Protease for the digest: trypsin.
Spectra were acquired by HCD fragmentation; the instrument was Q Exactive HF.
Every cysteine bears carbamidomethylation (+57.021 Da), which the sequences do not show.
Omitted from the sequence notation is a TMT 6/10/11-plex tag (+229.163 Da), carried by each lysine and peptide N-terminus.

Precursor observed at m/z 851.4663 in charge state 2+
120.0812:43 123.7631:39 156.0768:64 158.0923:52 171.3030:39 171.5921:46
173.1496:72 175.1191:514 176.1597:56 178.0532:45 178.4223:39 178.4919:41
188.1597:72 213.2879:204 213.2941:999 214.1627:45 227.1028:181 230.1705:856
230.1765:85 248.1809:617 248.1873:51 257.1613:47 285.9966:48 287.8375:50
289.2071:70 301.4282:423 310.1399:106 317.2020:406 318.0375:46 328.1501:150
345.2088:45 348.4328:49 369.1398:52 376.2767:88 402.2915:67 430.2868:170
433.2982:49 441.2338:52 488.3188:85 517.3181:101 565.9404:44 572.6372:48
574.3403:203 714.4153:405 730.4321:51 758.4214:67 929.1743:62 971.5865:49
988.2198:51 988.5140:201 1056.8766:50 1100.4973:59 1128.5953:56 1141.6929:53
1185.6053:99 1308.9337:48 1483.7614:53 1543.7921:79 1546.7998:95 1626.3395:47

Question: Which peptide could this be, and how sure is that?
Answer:
1. SLSGPSTEPETIVR, very high, 99%

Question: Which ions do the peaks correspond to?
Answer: 158.0923: y1-17; 175.1191: y1; 230.1705: tag ion; 257.1613: y2-17; 289.2071: a1; 310.1399: internal TEP-18; 317.2020: b1; 328.1501: internal TEP; 402.2915: a2; 430.2868: b2; 441.2338: internal PETI; 488.3188: y4; 517.3181: b3; 574.3403: b4; 714.4153: y6; 730.4321: a6; 758.4214: b6; 988.5140: b8; 1128.5953: y10; 1185.6053: y11